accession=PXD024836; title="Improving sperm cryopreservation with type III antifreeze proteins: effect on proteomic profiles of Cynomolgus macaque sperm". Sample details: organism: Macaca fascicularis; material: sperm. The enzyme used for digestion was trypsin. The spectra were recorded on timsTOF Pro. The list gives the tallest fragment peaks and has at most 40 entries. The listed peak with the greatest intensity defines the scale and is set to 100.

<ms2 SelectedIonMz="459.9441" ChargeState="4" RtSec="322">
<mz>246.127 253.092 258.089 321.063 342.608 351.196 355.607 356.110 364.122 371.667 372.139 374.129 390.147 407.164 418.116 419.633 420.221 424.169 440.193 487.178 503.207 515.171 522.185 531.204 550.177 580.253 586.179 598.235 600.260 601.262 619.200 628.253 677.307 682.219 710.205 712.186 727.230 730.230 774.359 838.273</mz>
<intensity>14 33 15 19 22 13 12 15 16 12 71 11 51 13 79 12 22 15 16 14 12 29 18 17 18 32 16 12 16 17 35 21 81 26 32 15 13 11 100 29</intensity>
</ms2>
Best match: HN(+0.98)HC(+57.02)C(+57.02)QPKPPC(+57.02)C(+57.02)IK
Match probability: 0.98
PTMs: deamidation on N2, carbamidomethylation on C4, carbamidomethylation on C5, carbamidomethylation on C11 and carbamidomethylation on C12; Formula: C74H117N25O22S4; Theoretical neutral mass: 1835.7688 Da; Error: -11.7 ppm; Order not fixed by the main ion series: H1-N2, P7-K8, C12-K14
Explained peaks:
  253.092 b2
  258.089 PC(+57.02) internal
  321.063 C(+57.02)C(+57.02) internal
  355.607 b5^2
  372.139 b3-H2O
  390.147 b3
  418.116 PC(+57.02)C(+57.02) internal
  419.633 b6^2
  420.221 y3
  515.171 PPC(+57.02)C(+57.02) internal
  522.185 a4
  531.204 PC(+57.02)C(+57.02)I internal
  550.177 b4
  580.253 y4
  586.179 HC(+57.02)C(+57.02)Q internal
  628.253 PPC(+57.02)C(+57.02)I internal
  677.307 y5
  710.205 b5
  774.359 y6
  838.273 b6